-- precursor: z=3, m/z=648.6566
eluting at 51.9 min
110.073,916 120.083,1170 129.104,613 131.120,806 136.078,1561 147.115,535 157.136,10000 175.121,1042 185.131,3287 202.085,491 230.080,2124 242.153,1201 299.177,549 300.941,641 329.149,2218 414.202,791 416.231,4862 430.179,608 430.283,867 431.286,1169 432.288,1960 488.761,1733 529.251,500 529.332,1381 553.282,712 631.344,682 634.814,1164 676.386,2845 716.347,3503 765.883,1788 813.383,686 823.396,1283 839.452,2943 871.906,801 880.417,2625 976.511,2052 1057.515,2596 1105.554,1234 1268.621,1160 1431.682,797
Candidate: ALNDVYYEHYFLPSGR - high, 99%
Chemical formula: C91H126N22O26
Monoisotopic mass: 1942.9214 Da
Precursor error: +13.7 ppm
Cleavages seen: 11 of 15
Ion assignments:
- 110.073: immonium H
- 120.083: immonium F
- 136.078: immonium Y
- 157.136: a2
- 175.121: y1
- 185.131: b2
- 202.085: internal-ND-28
- 230.080: internal-ND
- 299.177: b3
- 329.149: internal-NDV
- 414.202: b4
- 416.231: y4
- 430.179: internal-YEH
- 488.761: y8^2+
- 553.282: y9^2+
- 634.814: y10^2+
- 676.386: y6
- 716.347: y11^2+
- 765.883: y12^2+
- 823.396: y13^2+
- 839.452: y7
- 871.906: y14-17^2+
- 880.417: y14^2+
- 976.511: y8
- 1105.554: y9
- 1268.621: y10
- 1431.682: y11

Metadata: The proteins were cleaved with trypsin. Instrument and fragmentation method: Q Exactive HF-X, HCD.